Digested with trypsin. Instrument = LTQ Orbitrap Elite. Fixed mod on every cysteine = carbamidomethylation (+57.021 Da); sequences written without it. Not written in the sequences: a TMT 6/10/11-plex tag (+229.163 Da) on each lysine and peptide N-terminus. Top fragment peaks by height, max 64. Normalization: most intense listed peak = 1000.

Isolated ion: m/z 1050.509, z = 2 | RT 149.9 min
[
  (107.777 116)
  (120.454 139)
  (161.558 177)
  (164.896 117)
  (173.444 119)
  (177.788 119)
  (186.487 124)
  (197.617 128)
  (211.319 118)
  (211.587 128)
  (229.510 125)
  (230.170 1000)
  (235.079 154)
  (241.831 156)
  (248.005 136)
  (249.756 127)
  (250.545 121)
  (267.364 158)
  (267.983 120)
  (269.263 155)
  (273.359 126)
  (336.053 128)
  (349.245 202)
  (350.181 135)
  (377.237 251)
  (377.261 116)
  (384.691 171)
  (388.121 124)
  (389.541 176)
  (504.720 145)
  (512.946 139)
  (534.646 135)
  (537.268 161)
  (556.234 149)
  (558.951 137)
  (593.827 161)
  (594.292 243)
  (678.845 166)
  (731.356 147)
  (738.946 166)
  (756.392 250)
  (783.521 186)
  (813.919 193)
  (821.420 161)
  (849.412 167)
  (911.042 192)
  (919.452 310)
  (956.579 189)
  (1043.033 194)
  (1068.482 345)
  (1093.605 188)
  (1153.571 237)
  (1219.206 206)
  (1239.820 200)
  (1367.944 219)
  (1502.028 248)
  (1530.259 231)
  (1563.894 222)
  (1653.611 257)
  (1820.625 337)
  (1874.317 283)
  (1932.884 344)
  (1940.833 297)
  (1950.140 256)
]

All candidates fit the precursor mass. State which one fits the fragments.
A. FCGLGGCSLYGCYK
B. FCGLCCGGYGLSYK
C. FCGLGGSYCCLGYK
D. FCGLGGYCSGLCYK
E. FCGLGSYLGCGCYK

FCGLGGCSLYGCYK (A). Matches (b and y ions) = 7 for A, 3 for B, 4 for C, 4 for D and 4 for E.

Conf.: almost certain
Assignments:
230.170,tag ion
349.245,a1
377.237,b1
537.268,b2
594.292,b3
756.392,y4
821.420,b6
919.452,y5
1068.482,b8